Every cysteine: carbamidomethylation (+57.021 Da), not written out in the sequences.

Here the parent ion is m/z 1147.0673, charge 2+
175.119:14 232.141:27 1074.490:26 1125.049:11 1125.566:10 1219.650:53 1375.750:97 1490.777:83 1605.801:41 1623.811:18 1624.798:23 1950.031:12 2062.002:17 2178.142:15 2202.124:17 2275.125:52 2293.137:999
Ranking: {"VTLCVDDDRPPFSFAIVEGR": "90%"}
Modifications: only the fixed ones
Theoretical neutral mass: 2292.1209 Da
Explained intensity: 90%
Cleavages seen: 6 of 19
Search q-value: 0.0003
From protein: Pyridoxamine 5'-phosphate oxidase (SRIMR7_04635, A0ABY3YYT2)
Position in protein: 66-85
Protein's organism: Streptomyces rimosus
Fragment ions:
mz,ion
175.119,y1 +R
232.141,y2 +G
1219.650,y11
1375.750,y12 +R
1490.777,y13 +D
1605.801,y14 +D
1074.490,b9
2062.002,b18
2293.137,precursor

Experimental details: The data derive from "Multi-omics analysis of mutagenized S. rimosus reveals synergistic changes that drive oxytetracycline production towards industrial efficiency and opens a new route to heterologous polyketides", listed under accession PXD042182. Species of origin: Streptomyces rimosus subsp. rimosus. Sample details: material: cells. The enzyme used for digestion was trypsin. Instrument used: Q Exactive HF. Charge deconvolution was applied to those fragments whose charge was readable.